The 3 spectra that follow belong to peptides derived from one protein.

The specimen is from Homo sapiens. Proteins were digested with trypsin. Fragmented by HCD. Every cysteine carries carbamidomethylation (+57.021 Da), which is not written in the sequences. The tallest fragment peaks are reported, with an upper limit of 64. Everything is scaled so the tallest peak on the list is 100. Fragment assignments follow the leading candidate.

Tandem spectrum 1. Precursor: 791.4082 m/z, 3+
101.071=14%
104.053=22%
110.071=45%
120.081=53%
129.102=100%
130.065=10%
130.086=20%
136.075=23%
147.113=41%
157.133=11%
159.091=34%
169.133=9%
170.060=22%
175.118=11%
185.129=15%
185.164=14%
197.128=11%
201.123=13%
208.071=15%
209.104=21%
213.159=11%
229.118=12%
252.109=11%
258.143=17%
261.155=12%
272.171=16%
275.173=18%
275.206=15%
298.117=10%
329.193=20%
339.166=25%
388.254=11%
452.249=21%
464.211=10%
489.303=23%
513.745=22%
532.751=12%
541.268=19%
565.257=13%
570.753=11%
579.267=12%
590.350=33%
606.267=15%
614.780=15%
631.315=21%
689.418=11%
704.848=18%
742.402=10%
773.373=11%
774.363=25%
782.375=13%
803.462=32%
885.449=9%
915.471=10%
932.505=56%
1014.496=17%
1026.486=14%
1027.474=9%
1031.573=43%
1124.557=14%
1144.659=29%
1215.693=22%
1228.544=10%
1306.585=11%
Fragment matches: y1 147.113, y2 275.173, y3 388.254, y4 489.303, y5 590.350, y6 689.418, y7 803.462, y8 932.505, y9 1031.573, y10 1144.659, y11 1215.693, b2 197.128, b10 1026.486, b10++ 513.745, b11++ 579.267, b12++ 614.780, y1-H2O 129.102, y1-NH3 130.086, y2-NH3 258.143, y8-NH3 915.471, b11-NH3++ 570.753, b12-NH3++ 606.267, a2 169.133, imm. Q 101.071, imm. M 104.053
Sequence: VPEKTEGGNNMALVENVTTLQK (99%)

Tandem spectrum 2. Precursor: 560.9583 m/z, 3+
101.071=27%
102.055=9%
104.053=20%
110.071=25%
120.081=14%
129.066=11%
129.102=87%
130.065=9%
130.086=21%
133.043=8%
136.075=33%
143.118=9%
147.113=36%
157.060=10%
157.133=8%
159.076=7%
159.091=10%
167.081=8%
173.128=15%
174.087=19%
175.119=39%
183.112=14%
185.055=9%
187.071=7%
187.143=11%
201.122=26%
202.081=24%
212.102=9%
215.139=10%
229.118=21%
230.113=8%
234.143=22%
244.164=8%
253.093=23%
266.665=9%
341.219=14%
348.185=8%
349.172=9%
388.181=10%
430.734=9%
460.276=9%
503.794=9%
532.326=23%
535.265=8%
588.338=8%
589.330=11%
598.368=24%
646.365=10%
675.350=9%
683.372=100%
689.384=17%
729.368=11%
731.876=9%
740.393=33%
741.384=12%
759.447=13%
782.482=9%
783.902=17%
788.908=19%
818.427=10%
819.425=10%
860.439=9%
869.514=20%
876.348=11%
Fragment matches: y1 175.119, y4 532.326, y4++ 266.665, y5 646.365, y6 759.447, y11++ 683.372, y12++ 740.393, y13++ 783.902, b2 202.081, y12-NH3++ 731.876, b2-NH3 185.055, b7-H2O++ 388.181, a2 174.087, imm. E 102.055, imm. H 110.071, imm. F 120.081
Sequence: NSNPSRHELNPFIR (99%)

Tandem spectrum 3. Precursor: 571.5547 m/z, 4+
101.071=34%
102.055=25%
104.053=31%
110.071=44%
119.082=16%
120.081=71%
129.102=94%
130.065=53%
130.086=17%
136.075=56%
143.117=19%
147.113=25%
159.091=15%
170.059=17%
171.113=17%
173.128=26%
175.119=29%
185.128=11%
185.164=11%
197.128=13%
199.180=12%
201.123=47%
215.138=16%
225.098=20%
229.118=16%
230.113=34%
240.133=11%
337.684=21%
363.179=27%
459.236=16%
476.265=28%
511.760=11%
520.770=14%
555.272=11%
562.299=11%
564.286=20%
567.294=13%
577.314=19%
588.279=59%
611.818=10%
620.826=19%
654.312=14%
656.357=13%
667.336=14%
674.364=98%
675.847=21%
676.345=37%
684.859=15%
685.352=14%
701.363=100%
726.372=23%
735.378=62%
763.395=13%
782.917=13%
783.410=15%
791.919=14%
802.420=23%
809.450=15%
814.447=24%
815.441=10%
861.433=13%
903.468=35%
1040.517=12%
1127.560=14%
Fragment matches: y1 175.119, y3 363.179, y4 476.265, y5 577.314, y6 674.364, y6++ 337.684, y7 802.420, y8 903.468, y9 1040.517, y9++ 520.770, y10 1127.560, y10++ 564.286, y11++ 620.826, y12++ 684.859, y13++ 735.378, y14++ 791.919, y18+++ 676.345, b4 459.236, b5 588.279, b6 701.363, b7 814.447, y6-H2O 656.357, y9-H2O++ 511.760, y10-H2O++ 555.272, y11-H2O++ 611.818, y12-H2O++ 675.847, y13-H2O++ 726.372, y14-H2O++ 782.917, y14-NH3++ 783.410, b2-NH3 240.133, b2-H2O++ 120.081, parent-NH3++++ 567.294, int(LG-CO) 143.117, int(LG) 171.113, int(LS-CO) 173.128, int(LT-H2O) 197.128, int(LS) 201.123, int(LT) 215.138, int(SH) 225.098, int(TQ) 230.113, imm. Q 101.071, imm. E 102.055, imm. M 104.053, imm. H 110.071
Sequence: KQAMEILTQLSHTQPTLGMR (99%)

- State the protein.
  Maestro heat-like repeat-containing protein family member 7 (MROH7, Q68CQ1).

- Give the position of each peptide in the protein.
  NSNPSRHELNPFIR (167-180), VPEKTEGGNNMALVENVTTLQK (423-444), KQAMEILTQLSHTQPTLGMR (480-499).

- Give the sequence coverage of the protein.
  Residue count: 56 covered of 1323 total (4%).